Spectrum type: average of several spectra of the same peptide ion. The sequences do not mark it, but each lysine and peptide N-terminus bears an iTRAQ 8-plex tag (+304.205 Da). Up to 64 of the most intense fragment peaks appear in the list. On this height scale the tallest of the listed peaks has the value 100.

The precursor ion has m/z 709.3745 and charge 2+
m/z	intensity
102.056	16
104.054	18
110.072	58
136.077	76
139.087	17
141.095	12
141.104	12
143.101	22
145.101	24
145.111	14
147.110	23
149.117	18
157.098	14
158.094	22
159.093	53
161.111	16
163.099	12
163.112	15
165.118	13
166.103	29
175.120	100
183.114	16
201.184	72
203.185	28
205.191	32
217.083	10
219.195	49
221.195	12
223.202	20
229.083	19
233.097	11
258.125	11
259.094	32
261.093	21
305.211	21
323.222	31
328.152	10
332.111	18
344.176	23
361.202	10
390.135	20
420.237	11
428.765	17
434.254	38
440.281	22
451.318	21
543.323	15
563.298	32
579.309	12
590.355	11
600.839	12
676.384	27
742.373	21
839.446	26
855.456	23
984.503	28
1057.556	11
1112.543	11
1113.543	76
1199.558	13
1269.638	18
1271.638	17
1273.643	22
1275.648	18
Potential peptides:
* EEIYFAWR	0.99
PTMs: only the fixed ones
Formula: C61[13C]7H96N15[15N]O17
Calculated mass: 1416.7345 Da
Share of listed intensity explained: 35%
Cleavages seen: 6 of 7
Species: Escherichia coli
Assignments: 175.120 (y_1) | 136.077 (imm. Y) | 159.093 (imm. W) | 434.254 (b_1) | 563.298 (b_2) | 984.503 (y_7) | 676.384 (b_3) | 839.446 (b_4) | 344.176 (y_2-NH3) | 855.456 (y_6) | 158.094 (y_1-NH3) | 742.373 (y_5) | 305.211 (whole tag) | 102.056 (imm. E) | 579.309 (y_4) | 1057.556 (b_6) | 361.202 (y_2)

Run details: Sample source (organism): Escherichia coli. Fragmentation used: HCD.